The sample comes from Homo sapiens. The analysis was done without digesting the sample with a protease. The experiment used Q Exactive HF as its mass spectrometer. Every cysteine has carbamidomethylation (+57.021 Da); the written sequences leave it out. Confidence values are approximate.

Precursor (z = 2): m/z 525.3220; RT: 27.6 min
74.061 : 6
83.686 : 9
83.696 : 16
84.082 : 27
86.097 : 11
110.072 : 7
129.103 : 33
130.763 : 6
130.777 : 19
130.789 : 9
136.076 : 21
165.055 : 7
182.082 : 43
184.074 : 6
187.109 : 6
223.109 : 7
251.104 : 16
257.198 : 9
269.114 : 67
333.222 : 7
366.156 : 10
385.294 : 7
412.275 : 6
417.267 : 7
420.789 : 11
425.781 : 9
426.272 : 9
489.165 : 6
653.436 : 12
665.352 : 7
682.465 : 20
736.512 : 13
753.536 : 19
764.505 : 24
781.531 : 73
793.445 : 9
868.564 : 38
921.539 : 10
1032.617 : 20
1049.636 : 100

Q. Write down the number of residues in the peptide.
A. Peptide length = 9 residues.

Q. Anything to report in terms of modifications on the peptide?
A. No modifications to list.

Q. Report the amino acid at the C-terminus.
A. Y, tyrosine.

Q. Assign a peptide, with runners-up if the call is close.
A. KKKPTVVSY (near certain, 99%)

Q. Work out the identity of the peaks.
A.
imm T: 74.061
imm K-NH3: 84.082
imm Y: 136.076
y1: 182.082
int VS: 187.109
y2-H2O: 251.104
b2: 257.198
y2: 269.114
b6-NH3^2: 333.222
b3: 385.294
b8-H2O^2: 425.781
b8-NH3^2: 426.272
y6: 665.352
b6: 682.465
a7: 753.536
b7-NH3: 764.505
b7: 781.531
y7: 793.445
b8: 868.564
y8: 921.539
prec: 1049.636

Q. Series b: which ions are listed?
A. b2, b3, b6, b7 and b8.

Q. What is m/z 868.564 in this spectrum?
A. The peak at m/z 868.564 is b8: the first 8 residues (KKKPTVVS), charge 1+.

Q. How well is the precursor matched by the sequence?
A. The expected m/z is 525.3213, making the error +1.3 ppm.